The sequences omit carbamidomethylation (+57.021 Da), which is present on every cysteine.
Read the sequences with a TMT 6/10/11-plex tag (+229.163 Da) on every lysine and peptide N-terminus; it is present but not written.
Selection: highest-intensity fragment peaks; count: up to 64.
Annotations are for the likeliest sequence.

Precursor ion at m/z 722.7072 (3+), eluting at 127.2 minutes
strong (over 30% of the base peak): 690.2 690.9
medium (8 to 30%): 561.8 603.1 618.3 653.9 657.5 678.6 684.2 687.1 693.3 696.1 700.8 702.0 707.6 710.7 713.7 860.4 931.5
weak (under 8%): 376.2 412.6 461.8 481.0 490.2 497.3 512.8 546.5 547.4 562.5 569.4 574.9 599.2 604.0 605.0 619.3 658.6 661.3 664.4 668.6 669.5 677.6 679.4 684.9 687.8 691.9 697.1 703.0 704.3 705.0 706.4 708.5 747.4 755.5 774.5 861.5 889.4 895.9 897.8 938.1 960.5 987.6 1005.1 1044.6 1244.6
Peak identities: 490.2 (y4), 747.4 (y6 +QE), 860.4 (y7 +L), 931.5 (y8 +A), 1044.6 (y9 +L), 1244.6 (y11 +AE), 687.1 (y12++ +Q), 561.8 (b8++), 618.3 (b9++ +L), 653.9 (b10++ +A), 710.7 (b11++ +L), 774.5 (b12++ +Q), 706.4 (b4-NH3), 512.8 (b8-H3PO4++), 569.4 (b9-H3PO4++), 661.3 (b11-H3PO4++), 690.2 (precursor-H3PO4+++), 861.5 (y7 13C)
Assignment: RLS[Phospho]GAQAELALQEESVR
Probability: 85%
Alternative assignments: -
Modifications: phosphorylation on S3
Calculated mass: 2165.1045 Da
Bond coverage: 8 of 16
From protein: Rootletin (Crocc, Q8CJ40)
Position in protein: 1566-1582
Organism: Mus musculus
Precursor neutral mass: 2165.100 Da
Residues whose order the peaks leave open: R1-A5, A7-E8, E14-R17

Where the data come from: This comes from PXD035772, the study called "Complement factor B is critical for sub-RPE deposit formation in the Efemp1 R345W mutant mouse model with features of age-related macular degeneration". The biological material was derived from Mus musculus. The digest was prepared with trypsin. Peptides were fragmented with CID and the spectra were recorded on Orbitrap Fusion Lumos. Fragment masses are of low resolution, good to about 0.5 m/z.